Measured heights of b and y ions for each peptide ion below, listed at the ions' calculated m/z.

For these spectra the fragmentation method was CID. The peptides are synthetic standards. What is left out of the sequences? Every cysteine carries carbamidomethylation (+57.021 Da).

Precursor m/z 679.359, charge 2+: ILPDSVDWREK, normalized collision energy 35
227.175 = 0.014 = b2
276.155 = 0.004 = y2
324.228 = 0.003 = b3
367.185 = 0.003 = y5 2+
416.719 = 0.001 = y6 2+
432.257 = 0.013 = y3
439.255 = 0.003 = b4
460.235 = 0.069 = y7 2+
517.749 = 0.008 = y8 2+
526.287 = 0.004 = b5
541.785 = 0.003 = b9 2+
566.275 = 1.000 = y9 2+
606.306 = 0.005 = b10 2+
618.336 = 0.108 = y4
622.817 = 0.042 = y10 2+
625.356 = 0.008 = b6
733.363 = 0.026 = y5
740.383 = 0.030 = b7
832.431 = 0.010 = y6
919.463 = 0.047 = y7
926.462 = 0.003 = b8
1034.490 = 0.009 = y8
1082.563 = 0.008 = b9
1131.543 = 0.114 = y9
1211.605 = 0.010 = b10

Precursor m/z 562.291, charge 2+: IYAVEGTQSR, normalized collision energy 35
175.119 = 0.008 = y1
262.151 = 0.073 = y2
277.155 = 0.340 = b2
339.164 = 0.003 = y6 2+
348.192 = 0.351 = b3
388.698 = 0.024 = y7 2+
390.210 = 0.068 = y3
424.217 = 0.041 = y8 2+
447.260 = 0.218 = b4
491.257 = 0.093 = y4
505.749 = 0.093 = y9 2+
548.279 = 0.688 = y5
576.303 = 0.149 = b5
633.324 = 0.044 = b6
677.321 = 0.896 = y6
734.372 = 0.029 = b7
776.390 = 0.427 = y7
847.427 = 1.000 = y8
862.430 = 0.073 = b8
949.463 = 0.019 = b9
1010.490 = 0.043 = y9

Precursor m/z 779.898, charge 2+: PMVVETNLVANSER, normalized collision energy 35
229.101 = 0.113 = b2
304.162 = 0.049 = y2
328.169 = 0.336 = b3
391.194 = 0.156 = y3
427.237 = 0.183 = b4
502.262 = 0.020 = y9 2+
505.237 = 0.369 = y4
556.280 = 0.245 = b5
566.783 = 0.032 = y10 2+
576.274 = 1.000 = y5
616.318 = 0.031 = y11 2+
657.328 = 0.269 = b6
665.852 = 0.092 = y12 2+
675.342 = 0.699 = y6
731.372 = 0.043 = y13 2+
771.371 = 0.519 = b7
788.426 = 0.235 = y7
884.455 = 0.296 = b8
902.469 = 0.468 = y8
983.523 = 0.268 = b9
1003.517 = 0.803 = y9
1054.560 = 0.208 = b10
1132.559 = 0.796 = y10
1168.603 = 0.095 = b11
1231.628 = 0.627 = y11
1255.635 = 0.048 = b12
1330.696 = 0.375 = y12
1384.678 = 0.063 = b13
1461.737 = 0.029 = y13

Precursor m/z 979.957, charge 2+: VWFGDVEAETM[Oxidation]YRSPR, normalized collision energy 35
286.155 = 0.019 = b2
359.204 = 0.056 = y3
433.223 = 0.011 = b3
490.245 = 0.008 = b4
515.305 = 0.027 = y4
528.251 = 0.007 = y8 2+
563.769 = 0.094 = y9 2+
605.272 = 0.042 = b5
628.290 = 0.061 = y10 2+
677.825 = 1.000 = y11 2+
678.368 = 1.000 = y5
704.340 = 0.056 = b6
735.338 = 0.043 = y12 2+
763.849 = 0.027 = y13 2+
800.859 = 0.021 = b13 2+
825.404 = 0.013 = y6
833.383 = 0.103 = b7
837.383 = 0.085 = y14 2+
844.375 = 0.064 = b14 2+
904.420 = 0.089 = b8
926.451 = 0.366 = y7
930.423 = 0.111 = y15 2+
1033.463 = 0.077 = b9
1055.494 = 0.004 = y8
1126.531 = 0.091 = y9
1134.510 = 0.027 = b10
1255.574 = 0.018 = y10
1281.546 = 0.010 = b11
1354.642 = 0.020 = y11
1444.609 = 0.008 = b12
1526.690 = 0.002 = y13
1600.710 = 0.035 = b13
1673.759 = 0.007 = y14
1687.742 = 0.027 = b14
1784.795 = 0.016 = b15

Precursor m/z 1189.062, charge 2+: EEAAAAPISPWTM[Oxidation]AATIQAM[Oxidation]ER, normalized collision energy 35
401.167 = 0.014 = b4
451.197 = 0.026 = y3
472.204 = 0.036 = b5
522.234 = 0.068 = y4
543.241 = 0.140 = b6
640.294 = 0.022 = b7
650.293 = 0.256 = y5
720.834 = 0.006 = y12 2+
753.378 = 0.097 = b8
763.377 = 0.132 = y6
769.361 = 0.111 = y13 2+
812.877 = 0.097 = y14 2+
840.410 = 0.089 = b9
864.424 = 0.213 = y7
869.419 = 0.016 = y15 2+
917.945 = 1.000 = y16 2+
935.461 = 0.106 = y8
953.464 = 0.478 = y17 2+
988.982 = 0.093 = y18 2+
1006.499 = 0.130 = y9
1024.501 = 0.084 = y19 2+
1060.019 = 0.090 = y20 2+
1123.542 = 0.044 = b11
1124.541 = 0.146 = y21 2+
1153.534 = 0.104 = y10
1224.589 = 0.013 = b12
1254.582 = 0.137 = y11
1371.625 = 0.037 = b13
1440.661 = 0.025 = y12
1442.662 = 0.050 = b14
1513.699 = 0.095 = b15
1537.714 = 0.773 = y13
1614.747 = 0.082 = b16
1624.746 = 0.656 = y14
1727.831 = 0.131 = b17
1737.830 = 0.028 = y15
1834.883 = 0.894 = y16
1855.890 = 0.037 = b18
1905.920 = 0.049 = y17
1926.927 = 0.033 = b19
1976.957 = 0.013 = y18

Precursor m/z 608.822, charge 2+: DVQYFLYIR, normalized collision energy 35
175.119 = 0.036 = y1
215.103 = 0.121 = b2
288.203 = 0.265 = y2
343.161 = 0.314 = b3
356.213 = 0.011 = y5 2+
437.745 = 0.003 = y6 2+
451.266 = 0.771 = y3
501.774 = 1.000 = y7 2+
506.225 = 0.326 = b4
551.308 = 0.015 = y8 2+
564.350 = 0.410 = y4
653.293 = 0.245 = b5
711.419 = 0.649 = y5
766.377 = 0.491 = b6
874.482 = 0.792 = y6
929.440 = 0.233 = b7
1002.541 = 0.293 = y7
1042.524 = 0.191 = b8

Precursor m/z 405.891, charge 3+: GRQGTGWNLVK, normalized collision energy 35
147.113 = 0.487 = y1
171.598 = 0.002 = b3 2+
200.109 = 0.048 = b4 2+
214.130 = 0.099 = b2
237.158 = 0.237 = y4 2+
246.181 = 0.401 = y2
250.632 = 0.591 = b5 2+
279.143 = 0.068 = b6 2+
330.197 = 0.517 = y5 2+
342.188 = 0.076 = b3
358.708 = 0.850 = y6 2+
359.265 = 0.649 = y3
372.183 = 0.619 = b7 2+
429.204 = 0.174 = b8 2+
437.743 = 0.003 = y8 2+
473.308 = 1.000 = y4
485.746 = 0.362 = b9 2+
500.258 = 0.461 = b5
535.281 = 0.890 = b10 2+
557.279 = 0.208 = b6
579.823 = 0.014 = y10 2+
659.388 = 0.577 = y5
716.409 = 0.898 = y6
743.358 = 0.031 = b7
817.457 = 0.030 = y7
857.401 = 0.011 = b8
970.485 = 0.009 = b9

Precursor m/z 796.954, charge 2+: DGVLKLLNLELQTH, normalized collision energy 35
257.124 = 0.096 = y2
272.124 = 0.095 = b3
370.239 = 0.002 = b7 2+
385.183 = 0.229 = y3
385.208 = 0.229 = b4
427.261 = 0.006 = b8 2+
483.803 = 0.013 = b9 2+
484.264 = 0.013 = y8 2+
498.267 = 0.294 = y4
513.303 = 0.103 = b5
548.324 = 0.023 = b10 2+
604.854 = 0.227 = y10 2+
604.866 = 0.227 = b11 2+
626.387 = 0.371 = b6
627.310 = 0.396 = y5
661.396 = 0.209 = y11 2+
668.895 = 0.010 = b12 2+
710.930 = 0.065 = y12 2+
719.419 = 0.078 = b13 2+
739.440 = 1.000 = y13 2+
739.471 = 1.000 = b7
740.394 = 0.437 = y6
853.514 = 0.119 = b8
854.437 = 0.680 = y7
966.598 = 0.230 = b9
967.521 = 0.815 = y8
1080.605 = 0.813 = y9
1095.641 = 0.252 = b10
1208.700 = 0.433 = y10
1208.725 = 0.433 = b11
1321.784 = 0.040 = y11
1336.783 = 0.213 = b12
1420.852 = 0.094 = y12
1437.831 = 0.263 = b13
1477.874 = 0.001 = y13

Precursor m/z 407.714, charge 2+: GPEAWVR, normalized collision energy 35
155.081 = 0.321 = b2
175.119 = 0.151 = y1
266.156 = 0.041 = y4 2+
274.187 = 0.326 = y2
284.124 = 0.448 = b3
330.677 = 0.040 = y5 2+
355.161 = 0.365 = b4
379.203 = 0.397 = y6 2+
460.267 = 0.994 = y3
531.304 = 1.000 = y4
541.241 = 0.121 = b5
640.309 = 0.116 = b6
660.346 = 0.562 = y5

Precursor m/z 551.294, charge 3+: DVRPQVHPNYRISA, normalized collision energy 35
177.087 = 0.019 = y2
186.106 = 0.006 = b3 2+
215.103 = 0.018 = b2
290.171 = 0.011 = y3
298.661 = 0.010 = b5 2+
348.195 = 0.009 = b6 2+
371.204 = 0.044 = b3
410.719 = 0.862 = y7 2+
416.725 = 0.351 = b7 2+
446.272 = 0.030 = y4
465.251 = 0.023 = b8 2+
468.257 = 0.005 = b4
479.249 = 0.078 = y8 2+
522.273 = 0.127 = b9 2+
592.812 = 0.017 = y10 2+
596.315 = 0.076 = b5
603.804 = 0.045 = b10 2+
609.336 = 0.164 = y5
641.339 = 0.271 = y11 2+
681.855 = 0.033 = b11 2+
695.383 = 0.498 = b6
719.389 = 0.057 = y12 2+
723.378 = 0.168 = y6
738.397 = 0.018 = b12 2+
781.913 = 0.039 = b13 2+
820.431 = 1.000 = y7
832.442 = 0.524 = b7
929.495 = 0.005 = b8
957.490 = 0.027 = y8
1056.558 = 0.002 = y9

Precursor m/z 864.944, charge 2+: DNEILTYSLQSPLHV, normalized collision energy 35
255.145 = 0.046 = y2
359.120 = 0.114 = b3
368.229 = 0.029 = y3
397.232 = 0.002 = y7 2+
465.282 = 0.447 = y4
472.204 = 0.181 = b4
522.280 = 0.006 = y9 2+
552.314 = 1.000 = y5
585.288 = 0.225 = b5
629.346 = 0.006 = y11 2+
680.373 = 0.249 = y6
686.336 = 0.164 = b6
750.409 = 0.013 = y13 2+
793.457 = 0.284 = y7
806.404 = 0.156 = b14 2+
807.430 = 0.019 = y14 2+
849.399 = 0.255 = b7
880.489 = 0.748 = y8
936.431 = 0.166 = b8
1043.552 = 0.479 = y9
1049.515 = 0.202 = b9
1144.600 = 0.639 = y10
1177.573 = 0.724 = b10
1257.684 = 0.519 = y11
1264.606 = 0.674 = b11
1370.768 = 0.060 = y12
1474.742 = 0.031 = b13
1499.810 = 0.009 = y13

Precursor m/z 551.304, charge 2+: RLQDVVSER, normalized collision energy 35
175.119 = 0.114 = y1
257.143 = 0.002 = b4 2+
270.192 = 0.016 = b2
295.169 = 0.001 = y5 2+
304.162 = 0.016 = y2
356.211 = 0.028 = b6 2+
391.194 = 0.037 = y3
398.251 = 0.039 = b3
399.727 = 0.019 = b7 2+
464.248 = 0.004 = b8 2+
473.254 = 0.027 = y8 2+
490.262 = 0.028 = y4
513.278 = 0.946 = b4
589.330 = 1.000 = y5
612.346 = 0.070 = b5
704.357 = 0.054 = y6
711.415 = 0.197 = b6
798.447 = 0.071 = b7
832.416 = 0.058 = y7
927.489 = 0.324 = b8
945.500 = 0.120 = y8

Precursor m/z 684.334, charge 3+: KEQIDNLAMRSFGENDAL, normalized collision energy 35
203.139 = 0.009 = y2
250.147 = 0.001 = b4 2+
258.145 = 0.003 = b2
318.166 = 0.007 = y3
386.203 = 0.007 = b3
421.224 = 0.021 = b7 2+
432.209 = 0.027 = y4
456.743 = 0.039 = b8 2+
499.287 = 0.012 = b4
504.741 = 0.013 = y9 2+
522.263 = 0.029 = b9 2+
561.251 = 0.020 = y5
570.261 = 0.031 = y10 2+
600.314 = 0.169 = b10 2+
605.780 = 0.020 = y11 2+
614.314 = 0.216 = b5
618.273 = 0.136 = y6
643.830 = 0.063 = b11 2+
662.322 = 0.046 = y12 2+
717.364 = 0.222 = b12 2+
719.343 = 0.009 = y13 2+
728.357 = 0.019 = b6
745.875 = 0.042 = b13 2+
765.341 = 0.021 = y7
776.857 = 0.010 = y14 2+
810.396 = 0.257 = b14 2+
833.399 = 0.011 = y15 2+
841.441 = 0.029 = b7
852.373 = 0.036 = y8
867.417 = 0.096 = b15 2+
897.428 = 0.037 = y16 2+
912.479 = 0.049 = b8
924.931 = 0.469 = b16 2+
960.449 = 1.000 = b17 2+
961.949 = 0.491 = y17 2+
1008.474 = 0.021 = y9
1043.519 = 0.006 = b9
1139.515 = 0.011 = y10
1199.620 = 0.002 = b10
1210.552 = 0.002 = y11
1323.636 = 0.001 = y12